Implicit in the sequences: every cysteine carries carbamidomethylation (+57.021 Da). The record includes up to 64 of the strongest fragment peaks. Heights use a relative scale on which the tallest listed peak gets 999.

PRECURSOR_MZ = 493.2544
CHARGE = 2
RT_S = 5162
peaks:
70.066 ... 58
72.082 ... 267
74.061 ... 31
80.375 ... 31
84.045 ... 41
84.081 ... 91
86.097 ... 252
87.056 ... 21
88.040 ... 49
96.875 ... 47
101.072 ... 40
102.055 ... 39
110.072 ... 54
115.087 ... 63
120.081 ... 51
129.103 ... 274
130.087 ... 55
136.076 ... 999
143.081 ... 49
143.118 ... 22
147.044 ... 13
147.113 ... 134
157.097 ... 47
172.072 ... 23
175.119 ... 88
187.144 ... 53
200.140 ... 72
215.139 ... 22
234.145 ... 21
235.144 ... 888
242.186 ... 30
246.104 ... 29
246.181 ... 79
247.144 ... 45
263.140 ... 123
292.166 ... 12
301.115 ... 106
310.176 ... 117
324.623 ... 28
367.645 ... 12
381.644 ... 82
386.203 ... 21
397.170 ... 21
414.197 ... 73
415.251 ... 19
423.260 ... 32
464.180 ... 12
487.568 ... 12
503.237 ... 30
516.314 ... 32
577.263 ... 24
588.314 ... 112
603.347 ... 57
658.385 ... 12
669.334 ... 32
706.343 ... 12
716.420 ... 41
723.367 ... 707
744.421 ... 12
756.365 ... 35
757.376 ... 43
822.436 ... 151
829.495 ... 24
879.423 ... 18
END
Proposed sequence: YVGNELYK (99%)
Formula: C46H68N10O14 | Matched intensity: 73% | Bonds covered: 5 of 7 | Observed mass: 984.494 Da
Peak annotations: 72.082: immonium V; 84.045: immonium E-H2O; 84.081: immonium K-NH3; 86.097: immonium L/I; 87.056: immonium N; 102.055: immonium E; 129.103: y1-H2O; 130.087: y1-NH3; 136.076: immonium Y; 147.113: y1; 157.097: int VG; 172.072: int GN; 235.144: a2; 263.140: b2; 292.166: a3; 301.115: int GNE; 310.176: y2; 414.197: int GNEL; 423.260: y3; 706.343: y6-NH3; 723.367: y6; 822.436: y7

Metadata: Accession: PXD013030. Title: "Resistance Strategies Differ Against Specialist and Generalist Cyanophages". Conditions of this sample: organism: Synechococcus; treatment: cyanophage infection. The proteins underwent trypsin digestion. Spectra were acquired by HCD fragmentation; the instrument was Q Exactive.